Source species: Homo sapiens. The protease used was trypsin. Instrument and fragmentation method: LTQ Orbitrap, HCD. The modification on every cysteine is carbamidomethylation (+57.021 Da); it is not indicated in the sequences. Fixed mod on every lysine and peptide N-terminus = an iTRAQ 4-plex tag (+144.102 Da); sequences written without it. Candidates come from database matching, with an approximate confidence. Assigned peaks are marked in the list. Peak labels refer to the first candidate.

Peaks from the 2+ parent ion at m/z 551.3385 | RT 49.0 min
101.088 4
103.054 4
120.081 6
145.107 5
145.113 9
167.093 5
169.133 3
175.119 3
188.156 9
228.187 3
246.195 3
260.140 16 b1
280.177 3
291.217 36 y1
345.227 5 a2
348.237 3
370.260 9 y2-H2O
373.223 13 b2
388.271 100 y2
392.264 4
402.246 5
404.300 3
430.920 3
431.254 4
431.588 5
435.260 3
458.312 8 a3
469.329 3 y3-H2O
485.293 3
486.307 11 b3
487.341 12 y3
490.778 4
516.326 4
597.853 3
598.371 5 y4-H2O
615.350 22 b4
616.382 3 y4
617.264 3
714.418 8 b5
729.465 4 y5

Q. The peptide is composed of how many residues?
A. It has 7 residues.

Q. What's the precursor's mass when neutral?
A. Subtract 1.00728 from the m/z and multiply the result by 2: 1100.662 Da.

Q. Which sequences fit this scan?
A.
#1 DLLEVPK - 99%

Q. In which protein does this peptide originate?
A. Leiomodin-1 (LMOD1, P29536), residues 494 to 500.

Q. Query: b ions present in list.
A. b1, b2, b3, b4 and b5.

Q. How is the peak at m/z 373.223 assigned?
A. The peak at m/z 373.223 comes from b2, that is, the first 2 residues (DL), charge 1+.